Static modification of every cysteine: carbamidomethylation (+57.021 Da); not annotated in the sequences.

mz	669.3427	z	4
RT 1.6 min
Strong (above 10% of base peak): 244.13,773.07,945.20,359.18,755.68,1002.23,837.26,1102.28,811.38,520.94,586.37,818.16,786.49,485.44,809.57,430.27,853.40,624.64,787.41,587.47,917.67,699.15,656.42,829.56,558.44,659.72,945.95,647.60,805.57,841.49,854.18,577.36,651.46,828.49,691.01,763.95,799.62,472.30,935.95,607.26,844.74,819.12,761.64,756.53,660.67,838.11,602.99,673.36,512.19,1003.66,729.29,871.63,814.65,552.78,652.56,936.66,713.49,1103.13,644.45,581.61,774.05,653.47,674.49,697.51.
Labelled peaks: y2 at 244.13, y3 at 359.18, b4 at 430.27, y4 at 472.30, b9++ at 485.44, b10++ at 520.94, b11++ at 577.36, y5 at 586.37, y5 isotope at 587.47, b6 at 656.42, y6 at 673.36, b13++ at 699.15, b7 at 713.49, b14++ at 755.68, y13++ at 761.64, y7 at 786.49, y7 isotope at 787.41, y14++ at 818.16, b15++ at 837.26, b8 at 841.49, y15++ at 853.40, b16-H2O++ at 871.63, y16++ at 917.67, b17-H2O++ at 935.95, b17++ at 945.20, b20++ at 1102.28
Possible identities:
* STLKPEGQQALDQLYSQ[Deamidated]LSNLDPK [45%]
* STLKPEGQQALDQ[Deamidated]LYSQLSNLDPK [40%]
* another sequence or form [15%]
Measured neutral mass: 2673.342 Da

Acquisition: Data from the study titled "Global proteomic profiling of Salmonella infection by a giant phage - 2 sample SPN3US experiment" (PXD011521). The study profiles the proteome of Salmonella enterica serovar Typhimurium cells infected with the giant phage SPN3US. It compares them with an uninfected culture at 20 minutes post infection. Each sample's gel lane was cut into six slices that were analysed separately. Protease: trypsin. Spectra were acquired on LTQ Orbitrap Velos. Fragment m/z values are accurate only to about 0.5.